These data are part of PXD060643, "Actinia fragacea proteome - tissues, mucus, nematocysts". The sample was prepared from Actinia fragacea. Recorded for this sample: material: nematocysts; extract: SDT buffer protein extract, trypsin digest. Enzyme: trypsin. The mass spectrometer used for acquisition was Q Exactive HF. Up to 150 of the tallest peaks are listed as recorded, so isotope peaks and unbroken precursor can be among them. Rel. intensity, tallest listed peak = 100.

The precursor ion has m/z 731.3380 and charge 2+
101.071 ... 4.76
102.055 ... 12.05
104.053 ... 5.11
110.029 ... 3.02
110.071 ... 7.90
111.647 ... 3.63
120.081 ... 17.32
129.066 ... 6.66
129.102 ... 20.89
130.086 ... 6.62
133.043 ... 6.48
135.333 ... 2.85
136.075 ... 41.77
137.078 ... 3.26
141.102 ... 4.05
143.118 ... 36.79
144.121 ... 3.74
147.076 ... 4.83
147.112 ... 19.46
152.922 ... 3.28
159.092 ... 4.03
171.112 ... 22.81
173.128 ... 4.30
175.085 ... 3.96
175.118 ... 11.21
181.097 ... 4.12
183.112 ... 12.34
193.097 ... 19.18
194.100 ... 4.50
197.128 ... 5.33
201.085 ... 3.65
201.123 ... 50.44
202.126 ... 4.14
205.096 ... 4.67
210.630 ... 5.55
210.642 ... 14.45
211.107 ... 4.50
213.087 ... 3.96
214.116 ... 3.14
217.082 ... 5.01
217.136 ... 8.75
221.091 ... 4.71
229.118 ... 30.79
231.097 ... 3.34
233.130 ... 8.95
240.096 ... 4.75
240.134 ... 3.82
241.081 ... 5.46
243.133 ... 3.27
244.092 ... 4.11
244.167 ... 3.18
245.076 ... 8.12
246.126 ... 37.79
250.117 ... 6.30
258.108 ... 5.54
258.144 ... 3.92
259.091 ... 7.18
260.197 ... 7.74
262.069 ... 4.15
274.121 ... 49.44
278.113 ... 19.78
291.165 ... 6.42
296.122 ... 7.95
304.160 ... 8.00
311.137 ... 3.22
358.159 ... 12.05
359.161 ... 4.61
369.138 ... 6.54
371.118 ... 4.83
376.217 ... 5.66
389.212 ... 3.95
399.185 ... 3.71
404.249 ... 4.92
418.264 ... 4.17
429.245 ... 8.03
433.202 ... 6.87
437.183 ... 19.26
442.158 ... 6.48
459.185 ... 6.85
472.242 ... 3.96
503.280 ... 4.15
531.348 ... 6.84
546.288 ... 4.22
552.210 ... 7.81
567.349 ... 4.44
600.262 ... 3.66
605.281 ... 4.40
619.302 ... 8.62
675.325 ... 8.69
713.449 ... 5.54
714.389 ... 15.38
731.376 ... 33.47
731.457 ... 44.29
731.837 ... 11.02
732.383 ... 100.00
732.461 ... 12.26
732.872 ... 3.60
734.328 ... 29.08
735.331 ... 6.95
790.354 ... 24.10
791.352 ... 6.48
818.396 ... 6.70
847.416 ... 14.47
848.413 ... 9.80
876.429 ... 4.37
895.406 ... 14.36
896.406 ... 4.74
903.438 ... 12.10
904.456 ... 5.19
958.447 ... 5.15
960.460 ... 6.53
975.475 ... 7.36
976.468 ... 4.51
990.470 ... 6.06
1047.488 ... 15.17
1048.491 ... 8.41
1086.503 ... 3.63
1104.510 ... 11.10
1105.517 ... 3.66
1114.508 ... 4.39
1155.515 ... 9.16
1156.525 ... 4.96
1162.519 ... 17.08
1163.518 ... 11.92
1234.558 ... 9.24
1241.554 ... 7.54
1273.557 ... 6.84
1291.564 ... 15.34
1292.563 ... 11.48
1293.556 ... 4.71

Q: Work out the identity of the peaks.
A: 175.118 is y1 +R; 304.160 is y2 +E; 433.202 is y3 +E; 546.288 is y4 +I; 675.325 is y5 +E; 790.354 is y6 +D; 903.438 is y7 +L; 990.470 is y8 +S; 1047.488 is y9 +G; 1162.519 is y10 +D; 1291.564 is y11 +E; 171.112 is b2 +AV; 1273.557 is y11-H2O; 143.118 is a2; 102.055 is imm(E); 144.121 is a2 iso1; 791.352 is y6 iso1; 1048.491 is y9 iso1; 1163.518 is y10 iso1; 1292.563 is y11 iso1; 1293.556 is y11 iso2

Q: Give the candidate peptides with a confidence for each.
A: {"AVEDGSLDEIEER": "99%"}
Further peaks fit a co-eluting peptide: DLEEQIDNETQK [z=2] - 147.112 is y1; 229.118 is b2; 358.159 is b3; 376.217 is y3; 619.302 is y5; 734.328 is y6; 847.416 is y7; 975.475 is y8; 1104.510 is y9